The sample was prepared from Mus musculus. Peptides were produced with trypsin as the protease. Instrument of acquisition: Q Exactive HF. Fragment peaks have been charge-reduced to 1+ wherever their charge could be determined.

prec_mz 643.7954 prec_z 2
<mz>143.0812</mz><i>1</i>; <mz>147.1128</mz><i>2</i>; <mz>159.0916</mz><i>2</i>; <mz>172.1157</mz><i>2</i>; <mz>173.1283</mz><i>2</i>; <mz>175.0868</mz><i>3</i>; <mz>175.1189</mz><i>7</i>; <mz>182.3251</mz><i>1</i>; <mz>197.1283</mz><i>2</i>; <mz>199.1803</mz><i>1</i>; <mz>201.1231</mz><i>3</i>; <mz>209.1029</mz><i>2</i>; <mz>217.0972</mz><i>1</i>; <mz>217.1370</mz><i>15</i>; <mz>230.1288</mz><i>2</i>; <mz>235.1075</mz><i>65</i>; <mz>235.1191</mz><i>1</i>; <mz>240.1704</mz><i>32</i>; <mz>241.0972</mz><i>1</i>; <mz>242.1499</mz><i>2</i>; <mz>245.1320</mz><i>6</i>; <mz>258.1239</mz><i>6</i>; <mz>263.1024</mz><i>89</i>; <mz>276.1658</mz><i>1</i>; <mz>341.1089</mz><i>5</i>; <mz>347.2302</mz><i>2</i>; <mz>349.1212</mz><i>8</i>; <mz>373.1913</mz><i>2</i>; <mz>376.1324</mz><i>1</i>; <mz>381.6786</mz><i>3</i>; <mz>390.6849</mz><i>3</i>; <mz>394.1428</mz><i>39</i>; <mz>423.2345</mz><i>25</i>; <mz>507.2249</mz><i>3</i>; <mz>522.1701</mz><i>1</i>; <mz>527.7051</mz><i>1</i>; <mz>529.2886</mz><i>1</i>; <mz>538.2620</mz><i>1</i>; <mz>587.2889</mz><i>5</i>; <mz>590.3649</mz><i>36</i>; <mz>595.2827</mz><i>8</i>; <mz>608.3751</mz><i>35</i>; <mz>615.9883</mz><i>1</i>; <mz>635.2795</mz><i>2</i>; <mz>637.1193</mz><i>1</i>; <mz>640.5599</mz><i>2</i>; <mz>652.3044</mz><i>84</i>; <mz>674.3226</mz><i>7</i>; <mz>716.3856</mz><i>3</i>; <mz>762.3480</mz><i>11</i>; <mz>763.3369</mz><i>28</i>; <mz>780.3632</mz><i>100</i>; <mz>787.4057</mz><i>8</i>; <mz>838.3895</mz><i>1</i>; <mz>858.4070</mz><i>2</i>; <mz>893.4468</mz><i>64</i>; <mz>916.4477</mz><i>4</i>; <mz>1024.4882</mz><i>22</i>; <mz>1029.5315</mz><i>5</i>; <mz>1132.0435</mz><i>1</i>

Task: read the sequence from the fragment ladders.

The precursor's neutral mass is 1285.576 Da, given m/z 643.7954 and charge 2+.

y ladder from the C-terminus, baseline water + proton = 19.018:
y1 175.1189: +156.1011 = R
y2 276.1658: +101.0469 = T
y3 423.2345: +147.0687 = F
y4 538.2620: +115.0275 = D
y5 595.2827: +57.0207 = G
y6 652.3044: +57.0217 = G
y7 780.3632: +128.0588 = Q
y8 893.4468: +113.0836 = L/I
y9 1024.4882: +131.0414 = M
Delta mass, final y ion to intact peptide (MH+): 262.10 = maybe D + F, or M + M; order not shown

Starting from a proton (1.007), the b series reads from the N-terminus:
b2 263.1024: +262.0951 = maybe D + F, or M + M; order not shown
b3 394.1428: +131.0404 = M
b4 507.2249: +113.0821 = L/I
b5 635.2795: +128.0546 = Q

Sequence with mass gaps: <262.0951>MLQGGDFTR. Leu and Ile weigh the same, so both are written L.

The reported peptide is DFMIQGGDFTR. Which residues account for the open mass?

DF weighs 262.095, for the gap of 262.0951.
Its calculated mass is 1285.576 Da, and the precursor gives 1285.576.

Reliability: 99%
Peaks accounted for:
mz,ion
175.1189,y(1)
217.1370,int. MI-CO
235.1075,a(2)
242.1499,int. IQ
245.1320,int. MI
263.1024,b(2)
276.1658,y(2)
373.1913,int. MIQ
376.1324,b(3)-H2O
381.6786,y(7)-H2O^2
390.6849,y(7)^2
394.1428,b(3)
423.2345,y(3)
507.2249,b(4)
538.2620,y(4)
595.2827,y(5)
635.2795,b(5)
652.3044,y(6)
762.3480,y(7)-H2O
763.3369,y(7)-NH3
780.3632,y(7)
893.4468,y(8)
1024.4882,y(9)